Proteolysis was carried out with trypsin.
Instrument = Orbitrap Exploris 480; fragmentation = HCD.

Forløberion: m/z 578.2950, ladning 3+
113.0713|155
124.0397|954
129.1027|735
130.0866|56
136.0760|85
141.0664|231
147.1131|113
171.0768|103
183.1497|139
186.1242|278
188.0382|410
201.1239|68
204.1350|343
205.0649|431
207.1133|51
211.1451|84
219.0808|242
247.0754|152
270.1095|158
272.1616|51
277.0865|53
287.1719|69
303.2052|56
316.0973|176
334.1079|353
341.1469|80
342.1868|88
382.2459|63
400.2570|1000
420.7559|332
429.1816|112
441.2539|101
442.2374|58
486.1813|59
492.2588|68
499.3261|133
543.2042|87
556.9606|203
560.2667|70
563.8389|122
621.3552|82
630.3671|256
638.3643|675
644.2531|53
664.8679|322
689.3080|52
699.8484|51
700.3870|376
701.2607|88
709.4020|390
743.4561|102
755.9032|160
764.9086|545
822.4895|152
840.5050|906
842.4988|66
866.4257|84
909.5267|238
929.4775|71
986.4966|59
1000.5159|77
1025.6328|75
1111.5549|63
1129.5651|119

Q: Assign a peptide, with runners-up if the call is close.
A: GM(ox)EASDTGKPIMVPVGK [confident, 99%]

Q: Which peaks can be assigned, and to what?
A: 129.1027 is y1-H2O; 130.0866 is y1-NH3; 141.0664 is b2-CH4SO; 147.1131 is y1; 183.1497 is int. PI-CO; 186.1242 is y2-H2O; 204.1350 is y2; 205.0649 is b2; 211.1451 is int. PI; 270.1095 is b3-CH4SO; 277.0865 is int. M(ox)E; 287.1719 is int. TGK; 303.2052 is y3; 316.0973 is b3-H2O; 334.1079 is b3; 341.1469 is b4-CH4SO; 342.1868 is int. PIM; 382.2459 is y4-H2O; 400.2570 is y4; 420.7559 is y8(2+); 441.2539 is int. PIMV; 499.3261 is y5; 543.2042 is b6-CH4SO; 556.9606 is prec-CH4SO(3+); 563.8389 is y11(2+); 621.3552 is y12(2+); 630.3671 is y6; 644.2531 is b7-CH4SO; 664.8679 is y13(2+); 700.3870 is y14(2+); 743.4561 is y7; 755.9032 is y15-H2O(2+); 764.9086 is y15(2+); 840.5050 is y8

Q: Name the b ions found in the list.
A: b2 and b3.

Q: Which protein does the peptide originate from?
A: ATP synthase subunit beta (atpD, Q72E04, Nitratidesulfovibrio vulgaris), residues 72 to 88.

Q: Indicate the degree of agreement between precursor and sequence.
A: The error is +5.5 ppm relative to the theoretical m/z of 578.2918.